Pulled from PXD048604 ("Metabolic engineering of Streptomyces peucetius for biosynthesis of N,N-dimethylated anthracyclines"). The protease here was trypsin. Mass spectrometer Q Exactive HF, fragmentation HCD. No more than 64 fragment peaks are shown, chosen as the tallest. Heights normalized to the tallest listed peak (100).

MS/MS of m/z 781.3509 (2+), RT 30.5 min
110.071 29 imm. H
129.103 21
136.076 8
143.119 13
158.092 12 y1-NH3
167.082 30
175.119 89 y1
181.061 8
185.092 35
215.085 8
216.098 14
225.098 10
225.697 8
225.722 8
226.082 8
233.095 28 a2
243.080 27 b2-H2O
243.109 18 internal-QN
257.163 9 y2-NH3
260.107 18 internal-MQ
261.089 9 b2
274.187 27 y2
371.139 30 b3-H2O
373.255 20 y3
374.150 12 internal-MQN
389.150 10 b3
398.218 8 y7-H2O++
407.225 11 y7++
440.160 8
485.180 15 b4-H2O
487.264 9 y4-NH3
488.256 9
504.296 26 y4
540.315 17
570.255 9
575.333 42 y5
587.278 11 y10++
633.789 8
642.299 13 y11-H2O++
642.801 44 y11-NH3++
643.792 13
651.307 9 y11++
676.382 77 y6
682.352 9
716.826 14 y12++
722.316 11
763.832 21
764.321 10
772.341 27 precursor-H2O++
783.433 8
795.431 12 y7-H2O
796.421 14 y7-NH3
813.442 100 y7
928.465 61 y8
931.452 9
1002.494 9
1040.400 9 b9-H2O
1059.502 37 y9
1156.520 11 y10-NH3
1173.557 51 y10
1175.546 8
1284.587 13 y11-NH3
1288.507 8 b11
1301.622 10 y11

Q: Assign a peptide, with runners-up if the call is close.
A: EMQNMDHTAMVVR [99%]